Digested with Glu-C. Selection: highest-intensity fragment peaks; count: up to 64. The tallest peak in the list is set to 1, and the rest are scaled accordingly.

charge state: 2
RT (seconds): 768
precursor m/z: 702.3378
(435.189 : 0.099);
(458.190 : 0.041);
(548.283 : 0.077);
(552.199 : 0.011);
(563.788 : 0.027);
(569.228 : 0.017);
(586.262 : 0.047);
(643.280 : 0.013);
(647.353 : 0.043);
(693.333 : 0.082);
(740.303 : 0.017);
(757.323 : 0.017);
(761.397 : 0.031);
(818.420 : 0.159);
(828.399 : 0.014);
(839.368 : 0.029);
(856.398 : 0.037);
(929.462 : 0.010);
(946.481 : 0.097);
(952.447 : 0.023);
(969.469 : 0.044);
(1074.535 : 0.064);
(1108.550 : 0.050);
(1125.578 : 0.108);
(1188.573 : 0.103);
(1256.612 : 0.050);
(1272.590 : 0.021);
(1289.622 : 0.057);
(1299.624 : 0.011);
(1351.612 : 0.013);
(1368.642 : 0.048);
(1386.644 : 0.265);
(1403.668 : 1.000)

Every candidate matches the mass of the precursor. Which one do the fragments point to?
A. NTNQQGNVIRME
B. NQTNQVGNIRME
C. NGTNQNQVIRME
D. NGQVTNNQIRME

(A)
The counts of b and y ions that match are 15 for A, 9 for B, 8 for C and 6 for D.

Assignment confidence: 0.99
Ions assigned: 548.283: y4 | 569.228: b5-NH3 | 586.262: b5 | 643.280: b6 | 647.353: y5 | 693.333: prec-H2O^2+ | 740.303: b7-NH3 | 757.323: b7 | 761.397: y6 | 818.420: y7 | 828.399: a8 | 839.368: b8-NH3 | 856.398: b8 | 929.462: y8-NH3 | 946.481: y8 | 952.447: b9-NH3 | 969.469: b9 | 1074.535: y9 | 1108.550: b10-NH3 | 1125.578: b10 | 1188.573: y10 | 1256.612: b11 | 1272.590: y11-NH3 | 1289.622: y11 | 1403.668: prec